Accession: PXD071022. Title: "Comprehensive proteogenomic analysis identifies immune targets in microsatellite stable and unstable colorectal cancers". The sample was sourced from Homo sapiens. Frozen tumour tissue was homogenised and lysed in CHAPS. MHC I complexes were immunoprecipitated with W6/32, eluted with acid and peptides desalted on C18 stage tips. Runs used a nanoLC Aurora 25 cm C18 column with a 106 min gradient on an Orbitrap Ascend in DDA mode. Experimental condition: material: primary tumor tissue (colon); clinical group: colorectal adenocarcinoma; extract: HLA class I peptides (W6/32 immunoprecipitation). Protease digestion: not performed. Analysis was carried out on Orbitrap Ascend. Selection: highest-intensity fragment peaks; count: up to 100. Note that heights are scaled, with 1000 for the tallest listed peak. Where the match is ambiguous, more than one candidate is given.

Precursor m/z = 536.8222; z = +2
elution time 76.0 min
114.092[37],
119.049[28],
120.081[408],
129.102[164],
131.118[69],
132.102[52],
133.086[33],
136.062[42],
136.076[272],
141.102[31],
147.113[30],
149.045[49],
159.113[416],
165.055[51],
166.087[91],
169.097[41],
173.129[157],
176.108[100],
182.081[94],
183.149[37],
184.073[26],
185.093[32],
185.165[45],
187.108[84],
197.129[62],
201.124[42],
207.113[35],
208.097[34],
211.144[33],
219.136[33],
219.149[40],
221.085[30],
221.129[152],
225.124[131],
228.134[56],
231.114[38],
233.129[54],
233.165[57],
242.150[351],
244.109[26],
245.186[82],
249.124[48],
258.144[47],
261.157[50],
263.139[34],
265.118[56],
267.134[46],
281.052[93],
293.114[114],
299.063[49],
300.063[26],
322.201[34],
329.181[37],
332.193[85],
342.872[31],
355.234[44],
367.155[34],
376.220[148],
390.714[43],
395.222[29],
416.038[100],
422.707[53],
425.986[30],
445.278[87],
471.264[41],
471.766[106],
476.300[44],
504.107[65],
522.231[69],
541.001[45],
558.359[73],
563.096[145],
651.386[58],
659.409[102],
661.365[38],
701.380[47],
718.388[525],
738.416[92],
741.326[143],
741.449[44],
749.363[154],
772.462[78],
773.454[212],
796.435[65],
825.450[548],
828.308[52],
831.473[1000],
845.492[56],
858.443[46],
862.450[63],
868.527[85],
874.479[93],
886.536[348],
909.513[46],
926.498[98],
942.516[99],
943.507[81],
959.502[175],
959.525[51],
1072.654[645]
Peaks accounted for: y1 = 147.113; y2 = 261.157; y3 = 332.193; y4 = 445.278; y5 = 558.359; y6 = 659.409; y7 = 773.454; y8 = 886.536; b2 = 187.108; b7 = 741.449; y1-H2O = 129.102; y8-H2O = 868.527; b2-H2O = 169.097; b9-NH3 = 909.513; a2 = 159.113
Proposed peptide: SVLNTIIANK
Reliability: confident, 99%
Other contenders: none
Modified residues: none; Intensity explained: 18%; Stretches of unproven order: S1-V2